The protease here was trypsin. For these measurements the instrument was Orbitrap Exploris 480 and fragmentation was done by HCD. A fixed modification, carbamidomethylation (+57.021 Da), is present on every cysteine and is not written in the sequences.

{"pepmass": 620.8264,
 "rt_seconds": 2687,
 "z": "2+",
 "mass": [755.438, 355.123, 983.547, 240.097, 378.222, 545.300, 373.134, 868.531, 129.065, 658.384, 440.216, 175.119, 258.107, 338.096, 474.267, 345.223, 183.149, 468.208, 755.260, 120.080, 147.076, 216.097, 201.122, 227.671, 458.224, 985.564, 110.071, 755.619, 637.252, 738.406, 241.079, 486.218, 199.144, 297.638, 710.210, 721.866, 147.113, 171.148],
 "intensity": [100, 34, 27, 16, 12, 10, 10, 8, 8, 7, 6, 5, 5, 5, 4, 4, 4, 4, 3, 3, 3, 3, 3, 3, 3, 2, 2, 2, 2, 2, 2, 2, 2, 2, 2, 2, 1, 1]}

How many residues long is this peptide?
It has 11 residues.

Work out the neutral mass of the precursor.
Neutral mass: 1239.638 Da; formula: (m/z − 1.00728) × 2.

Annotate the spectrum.
175.119 = y1, 240.097 = b2-H2O, 241.079 = b2-NH3, 258.107 = b2, 345.223 = y3, 355.123 = b3-H2O, 373.134 = b3, 378.222 = y7²⁺, 458.224 = a4, 468.208 = b4-H2O, 474.267 = y4, 486.218 = b4, 545.300 = y5, 658.384 = y6, 738.406 = y7-NH3, 755.438 = y7, 868.531 = y8, 983.547 = y9

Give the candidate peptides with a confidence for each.
EQDLPLAEAVR
Probability: 99%

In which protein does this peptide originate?
Synapse-associated protein 1 (SYAP1, Q96A49), residues 235 to 245.

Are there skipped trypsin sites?
Missed cleavages: none.